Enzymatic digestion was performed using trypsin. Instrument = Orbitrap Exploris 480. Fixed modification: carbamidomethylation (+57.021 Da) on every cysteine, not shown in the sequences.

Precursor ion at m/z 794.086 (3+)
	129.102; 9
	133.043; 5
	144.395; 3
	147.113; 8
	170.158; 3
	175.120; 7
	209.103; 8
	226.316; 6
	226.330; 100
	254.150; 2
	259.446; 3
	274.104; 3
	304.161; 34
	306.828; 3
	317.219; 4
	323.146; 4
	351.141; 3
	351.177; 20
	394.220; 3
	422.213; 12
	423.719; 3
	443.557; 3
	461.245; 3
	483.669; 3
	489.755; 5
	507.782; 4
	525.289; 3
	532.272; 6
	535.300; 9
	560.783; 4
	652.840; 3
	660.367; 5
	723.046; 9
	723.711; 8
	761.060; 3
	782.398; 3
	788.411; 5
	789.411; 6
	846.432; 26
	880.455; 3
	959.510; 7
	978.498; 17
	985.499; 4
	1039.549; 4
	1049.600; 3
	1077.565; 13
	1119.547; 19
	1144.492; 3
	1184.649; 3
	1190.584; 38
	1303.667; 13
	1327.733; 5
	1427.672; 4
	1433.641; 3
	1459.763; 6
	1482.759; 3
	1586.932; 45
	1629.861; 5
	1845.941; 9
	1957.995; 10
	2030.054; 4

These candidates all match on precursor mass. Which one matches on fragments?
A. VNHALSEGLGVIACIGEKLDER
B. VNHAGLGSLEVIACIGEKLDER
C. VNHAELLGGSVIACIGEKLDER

A
Matches (b and y ions) = 22 for A, 17 for B and 17 for C.

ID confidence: probable, 90%
Peaks accounted for:
1190.584: y10
304.161: y2
846.432: y7
351.177: b3
1119.547: y9
978.498: b10
1303.667: y11
1077.565: b11
422.213: b4
723.046: y20 3+
535.300: b5
1845.941: y17
209.103: int. HA
959.510: y8
175.120: y1
1459.763: y13
532.272: y4
789.411: y6
489.755: b10 2+
660.367: y5
133.043: Imm-C(cam)
1629.861: y15
788.411: precursor-NH3 3+
2030.054: y19
323.146: int. NHA
423.719: y7 2+
761.060: y21 3+
461.245: b9 2+
274.104: int. SEG
394.220: a4